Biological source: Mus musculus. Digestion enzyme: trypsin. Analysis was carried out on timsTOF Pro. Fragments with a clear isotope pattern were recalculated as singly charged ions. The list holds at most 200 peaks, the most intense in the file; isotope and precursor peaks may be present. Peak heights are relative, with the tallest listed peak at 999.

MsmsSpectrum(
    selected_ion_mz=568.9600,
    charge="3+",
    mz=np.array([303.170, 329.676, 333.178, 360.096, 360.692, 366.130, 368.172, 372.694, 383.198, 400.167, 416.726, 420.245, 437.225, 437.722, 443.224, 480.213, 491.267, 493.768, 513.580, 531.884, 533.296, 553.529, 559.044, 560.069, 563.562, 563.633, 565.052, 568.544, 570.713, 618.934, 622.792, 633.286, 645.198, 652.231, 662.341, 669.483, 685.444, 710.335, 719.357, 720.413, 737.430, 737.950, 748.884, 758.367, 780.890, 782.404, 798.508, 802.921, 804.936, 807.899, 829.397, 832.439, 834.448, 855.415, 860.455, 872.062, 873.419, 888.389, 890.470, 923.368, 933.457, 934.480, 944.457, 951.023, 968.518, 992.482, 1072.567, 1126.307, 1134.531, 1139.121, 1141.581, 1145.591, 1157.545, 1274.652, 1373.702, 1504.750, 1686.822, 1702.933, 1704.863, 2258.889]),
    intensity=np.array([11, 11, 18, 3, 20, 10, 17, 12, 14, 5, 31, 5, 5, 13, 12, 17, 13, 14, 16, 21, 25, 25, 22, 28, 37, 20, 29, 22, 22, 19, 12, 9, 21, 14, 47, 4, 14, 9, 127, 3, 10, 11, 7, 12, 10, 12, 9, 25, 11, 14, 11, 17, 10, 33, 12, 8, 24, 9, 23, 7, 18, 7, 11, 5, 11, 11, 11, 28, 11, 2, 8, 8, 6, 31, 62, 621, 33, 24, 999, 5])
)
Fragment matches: 333.18 y(3) +GEK; 533.30 y(4) +K(lac); 662.34 y(5) +E; 719.36 y(6) +G; 832.44 y(7) +L; 416.73 y(7)++; 1274.65 y(11); 1373.70 y(12) +V; 1504.75 y(13) +M; 873.42 b(8); 437.23 b(8)++; 493.77 b(9)++ +L; 855.42 b(8)-H2O; 968.52 b(9)-H2O; 1704.86 prec
Assignment: TVMVHGFTLGEK(lac)GEK (90%)
Modified residues: lactylation on K12
Molecular formula: C75H121N19O24S
Intensity explained: 70%
Cleavages seen: 8 of 14
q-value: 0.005
Protein match: Isoleucine--tRNA ligase, mitochondrial (Iars2, Q8BIJ6)
Residues: 650-664
Species: Mus musculus
Observed mass: 1703.858 Da
Residues the ladder does not order: T1-V2, H5-T8, G13-K15